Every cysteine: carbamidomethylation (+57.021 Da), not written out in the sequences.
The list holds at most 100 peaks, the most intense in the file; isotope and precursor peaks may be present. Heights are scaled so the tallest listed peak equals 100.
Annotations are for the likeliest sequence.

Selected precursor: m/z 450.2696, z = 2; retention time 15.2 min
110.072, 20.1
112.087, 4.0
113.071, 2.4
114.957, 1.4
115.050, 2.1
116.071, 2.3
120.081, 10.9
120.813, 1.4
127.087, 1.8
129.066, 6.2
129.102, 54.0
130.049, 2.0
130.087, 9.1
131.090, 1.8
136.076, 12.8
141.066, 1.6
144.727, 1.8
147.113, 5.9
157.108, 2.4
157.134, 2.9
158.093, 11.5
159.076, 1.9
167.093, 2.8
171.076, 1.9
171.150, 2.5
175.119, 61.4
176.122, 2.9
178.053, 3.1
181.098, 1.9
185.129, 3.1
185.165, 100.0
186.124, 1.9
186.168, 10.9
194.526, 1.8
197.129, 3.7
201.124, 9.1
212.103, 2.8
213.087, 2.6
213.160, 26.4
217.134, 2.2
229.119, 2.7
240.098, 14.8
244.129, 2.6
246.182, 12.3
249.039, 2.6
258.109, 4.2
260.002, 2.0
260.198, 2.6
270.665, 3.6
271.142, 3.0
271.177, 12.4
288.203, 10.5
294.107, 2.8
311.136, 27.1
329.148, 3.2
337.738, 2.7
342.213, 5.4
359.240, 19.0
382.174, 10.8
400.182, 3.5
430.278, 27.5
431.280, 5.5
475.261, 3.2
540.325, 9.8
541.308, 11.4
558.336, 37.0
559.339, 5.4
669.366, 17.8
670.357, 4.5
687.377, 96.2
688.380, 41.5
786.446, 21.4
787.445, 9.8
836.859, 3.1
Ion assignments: {"112.087": "immonium R-NH3", "157.108": "y1-H2O+", "157.134": "internal AI-CO", "158.093": "y1-NH3+", "175.119": "y1+", "176.122": "y1+ iso1", "185.129": "internal AI", "185.165": "a2+", "186.168": "a2+ iso1", "201.124": "internal VE-CO", "213.160": "b2+", "229.119": "internal VE", "240.098": "internal EQ-H2O", "258.109": "internal EQ", "271.142": "internal QAA", "271.177": "y2-NH3+", "288.203": "y2+", "311.136": "internal EQA-H2O", "329.148": "internal EQA", "342.213": "y3-NH3+", "359.240": "y3+", "400.182": "internal EQAA", "430.278": "y4+", "431.280": "y4+ iso1", "558.336": "y5+", "559.339": "y5+ iso1", "669.366": "y6-H2O+", "670.357": "y6-NH3+", "687.377": "y6+", "688.380": "y6+ iso1", "786.446": "y7+", "787.445": "y7+ iso1"}
Best hit: IVEQAAIR
Reliability: near certain
Modifications: none
Formula: C39H70N12O12
Calculated mass: 898.5236 Da
Share of listed intensity explained: 72%
Cleavages seen: 7 of 7
Observed mass: 898.525 Da
Termini: one end was not made by the enzyme

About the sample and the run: Sample source (organism): Arabidopsis thaliana. Experimental condition: material: seedlings, 3 days old; strain: Col-0; genotype: pACTIN2::FLAG-eL18y transgenic; extract: anti-FLAG immunoprecipitate; method: in-gel digest, nanoLC-MS/MS Q Exactive. Digest: trypsin. Dissociation method: HCD.